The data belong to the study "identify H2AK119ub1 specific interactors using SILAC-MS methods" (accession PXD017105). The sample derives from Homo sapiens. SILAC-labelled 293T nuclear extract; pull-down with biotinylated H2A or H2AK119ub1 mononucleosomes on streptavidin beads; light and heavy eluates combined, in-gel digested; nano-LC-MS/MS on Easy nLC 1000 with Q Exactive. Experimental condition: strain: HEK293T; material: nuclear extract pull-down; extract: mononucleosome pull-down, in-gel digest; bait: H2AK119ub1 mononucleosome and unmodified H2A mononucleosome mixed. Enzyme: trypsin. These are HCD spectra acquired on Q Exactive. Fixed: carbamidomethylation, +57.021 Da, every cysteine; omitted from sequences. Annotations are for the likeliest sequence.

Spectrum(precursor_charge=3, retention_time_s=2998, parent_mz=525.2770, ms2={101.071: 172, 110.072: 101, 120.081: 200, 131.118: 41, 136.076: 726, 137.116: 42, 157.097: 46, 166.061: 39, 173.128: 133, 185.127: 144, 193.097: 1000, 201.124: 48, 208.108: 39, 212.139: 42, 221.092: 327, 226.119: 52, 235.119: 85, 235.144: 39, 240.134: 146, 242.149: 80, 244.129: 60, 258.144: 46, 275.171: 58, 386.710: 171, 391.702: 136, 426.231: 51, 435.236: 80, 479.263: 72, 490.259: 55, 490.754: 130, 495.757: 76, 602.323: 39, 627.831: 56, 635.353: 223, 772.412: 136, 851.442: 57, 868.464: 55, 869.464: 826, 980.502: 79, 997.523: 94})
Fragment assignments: 185.13: y1+; 479.26: y3+; 240.13: y3++; 635.35: y5+; 772.41: y6+; 386.71: y6++; 869.46: y7+; 435.24: y7++; 997.52: y8+; 627.83: y11++; 221.09: b2+; 980.50: y8-NH3+; 490.75: y8-NH3++; 193.10: a2+; 157.10: internal VG; 173.13: internal SI-CO; 201.12: internal SI; 226.12: internal QP; 235.12: internal PH; 242.15: internal IQ; 244.13: internal VGS; 258.14: internal GSI; 426.23: internal SIQP; 101.07: Q immonium; 110.07: H immonium; 120.08: F immonium; 136.08: Y immonium
Candidate peptides:
#1 GYVGSIQPHGVFFR[Label:13C(6)15N(4)] | 0.99
Precursor error: +1.0 ppm
Explained intensity: 88%
Bonds covered: 8 of 13
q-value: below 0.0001
Species: Homo sapiens
Order not shown by the fragments: G1-Y2, G4-I6, G10-V11